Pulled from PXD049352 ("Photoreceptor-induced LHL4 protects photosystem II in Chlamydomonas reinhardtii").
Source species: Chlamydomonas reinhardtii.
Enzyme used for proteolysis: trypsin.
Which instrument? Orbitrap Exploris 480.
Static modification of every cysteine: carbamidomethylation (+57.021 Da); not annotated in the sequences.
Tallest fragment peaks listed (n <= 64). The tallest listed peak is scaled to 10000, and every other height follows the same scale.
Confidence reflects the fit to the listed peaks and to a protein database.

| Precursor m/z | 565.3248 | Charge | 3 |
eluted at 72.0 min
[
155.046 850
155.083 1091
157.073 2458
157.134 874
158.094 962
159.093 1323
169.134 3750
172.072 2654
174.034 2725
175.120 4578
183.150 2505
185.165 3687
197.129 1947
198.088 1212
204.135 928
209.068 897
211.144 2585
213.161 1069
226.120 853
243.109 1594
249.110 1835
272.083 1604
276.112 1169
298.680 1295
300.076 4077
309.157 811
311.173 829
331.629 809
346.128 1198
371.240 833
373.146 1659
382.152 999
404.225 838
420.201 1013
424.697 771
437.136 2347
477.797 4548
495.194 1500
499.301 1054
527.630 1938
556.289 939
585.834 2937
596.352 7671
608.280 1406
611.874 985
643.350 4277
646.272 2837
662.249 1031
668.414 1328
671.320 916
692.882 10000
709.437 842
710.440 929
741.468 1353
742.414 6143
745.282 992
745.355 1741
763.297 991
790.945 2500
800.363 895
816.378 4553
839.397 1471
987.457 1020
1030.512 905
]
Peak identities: y(1)+ +R at 175.12; y(7)+ at 741.47; y(7)++ at 371.24; y(9)++ +GR at 477.80; y(11)++ +TD at 585.83; y(12)++ +D at 643.35; y(13)++ +V at 692.88; y(14)++ +V at 742.41; y(15)++ +P at 790.95; y(15)+++ at 527.63; b(2)+ +LP at 211.14; y(1)-NH3+ at 158.09; a(2)+ at 183.15
Ranking:
#1 LPVVDTDGRPLGLVSR [almost certain]
Modified residues: none; Formula: C74H128N22O23; Calculated monoisotopic mass: 1692.9523 Da; Precursor error: +0.2 ppm; Bond coverage: 8 of 15; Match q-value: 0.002; Source protein: CBS domain-containing protein (CHLRE_02g095077v5, A0A2K3E1J3); Position in protein: 207-222; Taxon: Chlamydomonas reinhardtii; Neutral mass: 1692.953 Da; Order taken from the database: T6-D7, G8-R9, P10-S15